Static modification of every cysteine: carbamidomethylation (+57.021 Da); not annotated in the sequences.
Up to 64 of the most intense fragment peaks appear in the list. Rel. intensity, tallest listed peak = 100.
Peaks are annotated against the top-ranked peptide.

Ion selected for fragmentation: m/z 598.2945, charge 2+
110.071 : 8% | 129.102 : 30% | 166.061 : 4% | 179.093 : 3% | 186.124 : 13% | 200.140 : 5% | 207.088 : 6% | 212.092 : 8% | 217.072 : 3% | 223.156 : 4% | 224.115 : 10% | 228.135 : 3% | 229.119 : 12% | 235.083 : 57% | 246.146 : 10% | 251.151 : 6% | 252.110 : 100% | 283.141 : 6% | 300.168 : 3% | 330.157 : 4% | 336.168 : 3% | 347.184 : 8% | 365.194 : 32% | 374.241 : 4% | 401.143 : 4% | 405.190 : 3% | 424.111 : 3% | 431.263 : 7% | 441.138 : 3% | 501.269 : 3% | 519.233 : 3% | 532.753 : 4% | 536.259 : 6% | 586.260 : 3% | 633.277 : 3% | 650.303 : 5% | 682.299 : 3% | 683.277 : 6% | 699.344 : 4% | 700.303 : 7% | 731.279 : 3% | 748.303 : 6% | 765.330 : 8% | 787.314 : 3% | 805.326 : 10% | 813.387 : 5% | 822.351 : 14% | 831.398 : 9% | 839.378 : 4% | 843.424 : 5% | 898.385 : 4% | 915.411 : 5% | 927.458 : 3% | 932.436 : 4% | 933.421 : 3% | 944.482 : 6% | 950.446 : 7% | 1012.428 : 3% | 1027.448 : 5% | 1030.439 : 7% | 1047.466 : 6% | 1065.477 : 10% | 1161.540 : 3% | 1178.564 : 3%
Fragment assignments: immonium H at 110.07, internal-GK at 186.12, internal-HL-CO at 223.16, a2 at 224.12, y2-H2O at 228.14, y2-NH3 at 229.12, b2-NH3 at 235.08, y2 at 246.15, internal-HL at 251.15, b2 at 252.11, internal-GKN at 300.17, b3-H2O at 347.18, b3 at 365.19, y3 at 374.24, internal-GNND at 401.14, b4-NH3 at 405.19, y4 at 431.26, b5-NH3 at 519.23, b10++ at 532.75, b5 at 536.26, b6-NH3 at 633.28, b6 at 650.30, b7-NH3 at 748.30, b7 at 765.33, b8-NH3 at 805.33, y8-H2O at 813.39, b8 at 822.35, y8 at 831.40, y9-NH3 at 927.46, b9-H2O at 932.44, b9-NH3 at 933.42, y9 at 944.48, b9 at 950.45, b10-NH3 at 1047.47
ID: NHLGNNDGKNL
Confidence in the match: 99%
Elemental formula: C48H78N18O18; Theoretical neutral mass: 1194.5741 Da; Precursor mass error: +0.3 ppm; Matched intensity: 71%; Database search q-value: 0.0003; Taxon: Caenorhabditis elegans

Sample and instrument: The sample was prepared from Caenorhabditis elegans. Conditions of this sample: strain: syp-4::ha(ie29); gfp::cosa-1(meIs8); genotype: HA-tagged SYP-4, GFP-tagged COSA-1; material: meiotic nuclei from germline; time: young adult (48 hours after L1); medium: peptone-enriched nematode growth medium with E. coli OP50; treatment: bait: anti-HA antibody (SYP-4::HA); extract: anti-HA immunoprecipitation, in-gel digestion. Proteins were cut into peptides with chymotrypsin.